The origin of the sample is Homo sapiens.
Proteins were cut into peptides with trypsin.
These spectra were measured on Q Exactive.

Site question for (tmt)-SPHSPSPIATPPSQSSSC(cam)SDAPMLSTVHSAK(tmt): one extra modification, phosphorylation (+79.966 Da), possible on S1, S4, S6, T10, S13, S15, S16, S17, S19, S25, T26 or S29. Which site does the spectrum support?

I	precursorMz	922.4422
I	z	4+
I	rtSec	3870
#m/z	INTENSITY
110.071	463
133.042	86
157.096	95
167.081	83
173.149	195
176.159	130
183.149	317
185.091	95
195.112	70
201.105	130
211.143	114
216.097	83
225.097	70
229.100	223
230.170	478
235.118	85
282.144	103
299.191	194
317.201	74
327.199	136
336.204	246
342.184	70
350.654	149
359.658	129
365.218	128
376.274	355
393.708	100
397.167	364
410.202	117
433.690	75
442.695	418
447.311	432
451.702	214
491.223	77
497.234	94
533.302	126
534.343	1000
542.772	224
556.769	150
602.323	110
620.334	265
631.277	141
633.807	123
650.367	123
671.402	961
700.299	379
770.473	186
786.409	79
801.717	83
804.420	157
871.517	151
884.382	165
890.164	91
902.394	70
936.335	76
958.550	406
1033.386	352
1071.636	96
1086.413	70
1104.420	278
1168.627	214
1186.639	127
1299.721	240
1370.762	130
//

The modification resides on S1; written in full, (tmt)-S(ph)PHSPSPIATPPSQSSSC(cam)SDAPMLSTVHSAK(tmt). Checked against b1+ at 397.167 and b3+ at 631.277: S1 fits, no fit for S4. When tested against b4++ at 359.658, b1+ at 397.167 and b3+ at 631.277, the placement at S1 holds and the placement at S6 does not. The ions b1+ at 397.167, b6++ at 451.702 and b8++ at 556.769 fit S1 and not T10.

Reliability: confident, 99%
Fragment annotation:
110.071,imm H
133.042,imm C(cam)
157.096,internal-SP-CO
167.081,internal-SP-H2O
183.149,internal-PI-CO
185.091,internal-SP
195.112,internal-PP
201.105,internal-PM-CO
211.143,internal-PI
216.097,internal-SQ
225.097,internal-HS
229.100,internal-PM
230.170,intact tag
235.118,internal-PH
282.144,internal-PSP
327.199,y4-H2O++
336.204,y4++
342.184,internal-PML
350.654,b4-H2O++
359.658,b4++
376.274,y1+
397.167,b1+
410.202,internal-PPSQ
442.695,b6-H2O++
447.311,y2+
451.702,b6++
491.223,b7-H2O++
497.234,internal-PPSQS
533.302,b3-H3PO4+
534.343,y3+
556.769,b8++
620.334,b4-H3PO4+
631.277,b3+
633.807,b10-H2O++
650.367,y10++
671.402,y4+
700.299,b4-H2O+
770.473,y5+
801.717,y21+++
804.420,b6-H3PO4+
871.517,y6+
884.382,b6-H2O+
902.394,b6+
958.550,y7+
1071.636,y8+
1186.639,b10-H3PO4+
1299.721,y10+
1370.762,y11+